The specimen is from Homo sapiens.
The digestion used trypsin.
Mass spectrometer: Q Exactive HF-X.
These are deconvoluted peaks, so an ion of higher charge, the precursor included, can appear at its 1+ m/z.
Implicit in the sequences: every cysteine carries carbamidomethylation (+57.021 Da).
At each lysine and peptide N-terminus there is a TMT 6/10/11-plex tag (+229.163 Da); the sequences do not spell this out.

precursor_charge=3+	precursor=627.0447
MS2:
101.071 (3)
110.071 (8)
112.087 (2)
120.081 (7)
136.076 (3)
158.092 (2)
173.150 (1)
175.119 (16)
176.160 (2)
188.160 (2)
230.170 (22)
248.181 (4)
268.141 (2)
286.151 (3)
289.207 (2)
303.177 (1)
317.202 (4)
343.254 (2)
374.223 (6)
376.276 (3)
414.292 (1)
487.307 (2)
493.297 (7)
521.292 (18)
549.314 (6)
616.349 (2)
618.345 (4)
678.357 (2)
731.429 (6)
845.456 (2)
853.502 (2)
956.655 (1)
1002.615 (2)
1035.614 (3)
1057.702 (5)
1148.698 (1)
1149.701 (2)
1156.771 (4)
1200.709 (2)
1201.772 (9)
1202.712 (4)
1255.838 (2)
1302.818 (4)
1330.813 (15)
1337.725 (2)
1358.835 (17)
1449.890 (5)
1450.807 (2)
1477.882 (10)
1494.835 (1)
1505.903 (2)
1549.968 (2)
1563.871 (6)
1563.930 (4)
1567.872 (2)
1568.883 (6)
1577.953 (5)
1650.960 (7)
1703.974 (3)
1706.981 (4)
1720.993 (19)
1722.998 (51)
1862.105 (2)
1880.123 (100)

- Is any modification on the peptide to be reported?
  No.

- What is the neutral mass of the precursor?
  A neutral mass of 1878.112 Da follows from (m/z − 1.00728) × 3.

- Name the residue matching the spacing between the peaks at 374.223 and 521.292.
  The gap equals 147.069 and corresponds to phenylalanine (F), which has a residue mass of 147.068.

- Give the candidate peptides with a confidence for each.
  SGFPLLKEFVQR - confident, 99%

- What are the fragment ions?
  y1 (175.119); y2 (303.177); y4 (549.314); y5 (678.357); y6 (1035.614); y7 (1148.698); y9 (1358.835); y10 (1505.903); b1 (317.202); b2 (374.223); b3 (521.292); b4 (618.345); b5 (731.429); b7 (1201.772); b8 (1330.813); b9 (1477.882); y1-NH3 (158.092); y2-NH3 (286.151); a1 (289.207); a3 (493.297); a8 (1302.818); a9 (1449.890); immonium Q (101.071); immonium R-NH3 (112.087); immonium F (120.081); whole tag (230.170); y7 isotope (1149.701)

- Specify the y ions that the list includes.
  y1, y2, y4, y5, y6, y7, y9 and y10.